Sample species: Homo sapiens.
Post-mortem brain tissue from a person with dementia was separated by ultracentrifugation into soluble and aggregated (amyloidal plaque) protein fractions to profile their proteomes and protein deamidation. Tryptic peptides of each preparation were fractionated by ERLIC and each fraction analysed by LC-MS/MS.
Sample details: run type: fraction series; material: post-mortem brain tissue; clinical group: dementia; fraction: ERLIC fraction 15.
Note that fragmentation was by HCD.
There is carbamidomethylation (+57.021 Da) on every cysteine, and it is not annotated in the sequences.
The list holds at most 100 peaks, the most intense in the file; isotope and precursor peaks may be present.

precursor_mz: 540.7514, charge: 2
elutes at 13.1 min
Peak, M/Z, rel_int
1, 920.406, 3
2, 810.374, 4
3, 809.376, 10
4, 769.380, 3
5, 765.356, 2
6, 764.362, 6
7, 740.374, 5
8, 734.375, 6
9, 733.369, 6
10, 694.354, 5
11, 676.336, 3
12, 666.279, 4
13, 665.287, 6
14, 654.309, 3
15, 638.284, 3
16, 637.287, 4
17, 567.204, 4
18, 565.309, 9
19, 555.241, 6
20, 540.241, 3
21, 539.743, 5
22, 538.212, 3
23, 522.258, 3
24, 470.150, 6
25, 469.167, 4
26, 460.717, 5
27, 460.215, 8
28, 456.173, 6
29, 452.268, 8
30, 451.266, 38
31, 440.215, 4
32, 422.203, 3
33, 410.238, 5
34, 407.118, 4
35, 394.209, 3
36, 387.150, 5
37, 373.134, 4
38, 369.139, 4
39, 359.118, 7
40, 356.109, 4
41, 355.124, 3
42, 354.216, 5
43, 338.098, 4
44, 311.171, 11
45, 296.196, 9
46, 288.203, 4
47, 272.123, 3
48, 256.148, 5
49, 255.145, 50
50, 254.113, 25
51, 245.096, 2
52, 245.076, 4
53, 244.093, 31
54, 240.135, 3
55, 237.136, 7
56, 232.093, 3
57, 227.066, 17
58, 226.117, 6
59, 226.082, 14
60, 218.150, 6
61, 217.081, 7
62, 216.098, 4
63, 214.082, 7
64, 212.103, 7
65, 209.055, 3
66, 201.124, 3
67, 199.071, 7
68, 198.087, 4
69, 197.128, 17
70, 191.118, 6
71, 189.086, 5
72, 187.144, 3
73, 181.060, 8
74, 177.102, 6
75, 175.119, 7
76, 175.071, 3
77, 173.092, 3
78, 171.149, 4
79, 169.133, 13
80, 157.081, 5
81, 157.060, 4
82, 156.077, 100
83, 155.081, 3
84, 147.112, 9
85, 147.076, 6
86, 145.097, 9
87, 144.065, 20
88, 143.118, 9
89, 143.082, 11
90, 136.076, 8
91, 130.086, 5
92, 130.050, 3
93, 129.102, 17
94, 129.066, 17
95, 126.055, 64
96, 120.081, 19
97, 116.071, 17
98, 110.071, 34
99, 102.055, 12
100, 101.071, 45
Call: (ac)-TQDENPVVH (confidence 0.99)
Modifications: acetylation on the N-terminus | Precursor error: -0.1 ppm | Bond coverage: 8 of 8 | Neutral mass: 1079.488 Da
Annotated peaks:
* 101.071 = immonium Q
* 102.055 = immonium E
* 110.071 = immonium H
* 116.071 = a1
* 144.065 = b1
* 156.077 = y1
* 157.081 = y1 isotope
* 237.136 = y2-H2O
* 254.113 = b2-H2O
* 255.145 = y2
* 256.148 = y2 isotope
* 272.123 = b2
* 296.196 = int(PVV)
* 311.171 = int(NPV)
* 354.216 = y3
* 355.124 = int(QDE-H2O)
* 359.118 = int(DEN)
* 369.139 = b3-H2O
* 373.134 = int(QDE)
* 387.150 = b3
* 410.238 = int(NPVV)
* 440.215 = int(ENPV)
* 451.266 = y4
* 452.268 = y4 isotope
* 456.173 = int(DENP)
* 460.215 = y8-H2O++
* 460.717 = y8-H2O++ isotope
* 565.309 = y5
* 676.336 = y6-H2O
* 694.354 = y6
* 809.376 = y7
* 810.374 = y7 isotope
* 920.406 = y8-NH3